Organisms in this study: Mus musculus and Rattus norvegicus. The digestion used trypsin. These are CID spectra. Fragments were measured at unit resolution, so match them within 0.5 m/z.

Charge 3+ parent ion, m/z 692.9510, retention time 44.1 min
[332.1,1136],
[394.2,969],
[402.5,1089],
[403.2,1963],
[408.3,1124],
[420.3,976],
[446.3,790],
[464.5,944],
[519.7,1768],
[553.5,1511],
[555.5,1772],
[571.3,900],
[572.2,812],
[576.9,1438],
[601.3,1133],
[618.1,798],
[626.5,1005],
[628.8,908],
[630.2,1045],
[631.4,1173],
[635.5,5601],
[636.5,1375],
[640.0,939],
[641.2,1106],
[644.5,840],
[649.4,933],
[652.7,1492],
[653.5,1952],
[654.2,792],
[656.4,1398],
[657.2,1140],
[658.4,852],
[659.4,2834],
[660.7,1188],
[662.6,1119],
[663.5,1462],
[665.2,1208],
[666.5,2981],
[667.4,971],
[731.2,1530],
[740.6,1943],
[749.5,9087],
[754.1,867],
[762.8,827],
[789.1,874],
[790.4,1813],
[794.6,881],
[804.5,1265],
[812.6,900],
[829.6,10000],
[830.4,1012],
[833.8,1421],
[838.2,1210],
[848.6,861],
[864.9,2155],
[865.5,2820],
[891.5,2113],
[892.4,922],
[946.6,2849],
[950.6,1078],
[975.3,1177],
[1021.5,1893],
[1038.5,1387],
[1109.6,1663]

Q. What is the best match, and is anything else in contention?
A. QGYAC[Carbamidomethyl]EVC[Carbamidomethyl]AFSC[Propionamide]HVSC[Carbamidomethyl]K [0.90]

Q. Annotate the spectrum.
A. y13²⁺ 829.6; y12²⁺ 749.5; y10²⁺ 635.5; y15²⁺ 946.6; y14²⁺ 864.9; y7 891.5; b7-H2O 790.4; y9²⁺ 555.5; y9 1109.6; y8 1038.5; y6 804.5; y16²⁺ 975.3; y5 630.2; b4 420.3; y3 394.2; y7 M+1 892.4; y7²⁺ 446.3

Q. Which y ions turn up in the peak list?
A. y3, y5, y6, y7, y8, y9, y10, y12, y13, y14, y15 and y16.

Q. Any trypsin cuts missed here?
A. Zero missed sites.

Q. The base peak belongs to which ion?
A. The ion at m/z 829.6 is y13²⁺, corresponding to the last 13 residues (CEVCAFSCHVSCK), charge 2+.